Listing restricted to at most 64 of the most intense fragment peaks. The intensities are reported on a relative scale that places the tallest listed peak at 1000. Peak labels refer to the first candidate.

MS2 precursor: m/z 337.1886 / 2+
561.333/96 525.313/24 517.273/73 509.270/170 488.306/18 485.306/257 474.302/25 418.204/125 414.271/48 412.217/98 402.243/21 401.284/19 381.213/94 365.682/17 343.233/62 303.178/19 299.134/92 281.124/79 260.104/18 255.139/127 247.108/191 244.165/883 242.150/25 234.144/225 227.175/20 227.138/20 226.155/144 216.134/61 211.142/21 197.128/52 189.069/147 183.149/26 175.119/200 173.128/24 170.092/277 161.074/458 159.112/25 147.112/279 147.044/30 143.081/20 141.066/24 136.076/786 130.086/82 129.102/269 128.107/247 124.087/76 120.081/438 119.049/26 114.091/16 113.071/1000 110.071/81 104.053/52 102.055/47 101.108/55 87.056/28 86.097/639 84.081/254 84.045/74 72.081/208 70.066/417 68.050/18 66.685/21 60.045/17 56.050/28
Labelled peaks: y1 147.112 | y2 244.165 | y3 343.233 | y4 414.271 | y5 485.306 | b2 189.069 | b3 260.104 | y1-H2O 129.102 | y1-NH3 130.086 | y2-H2O 226.155 | y2-NH3 227.138 | a2 161.074 | int(AAV) 242.150 | imm. P 70.066 | imm. V 72.081 | imm. K-NH3 84.081 | imm. K 101.108 | imm. M 104.053
Best candidate: GMAAVPK 98%
PTMs: none
Calculated mass: 672.3629 Da
Explained intensity: 39%
Bonds covered: 5 of 6
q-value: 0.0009
Protein match: Glutamate decarboxylase 1 (Gad1, P48318)
Residues: 274-280
Organism: Mus musculus
Observed mass: 672.363 Da
Order not fixed by the main ion series: G1-M2

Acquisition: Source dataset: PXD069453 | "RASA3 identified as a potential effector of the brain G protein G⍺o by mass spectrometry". Sample source (organism): Mus musculus. The sample: material: whole brain lysate immunoprecipitate; treatment: control IgG IP; extract: gel plug in-gel tryptic digest. Digestion of the proteins employed trypsin. The instrument used was Q Exactive Plus.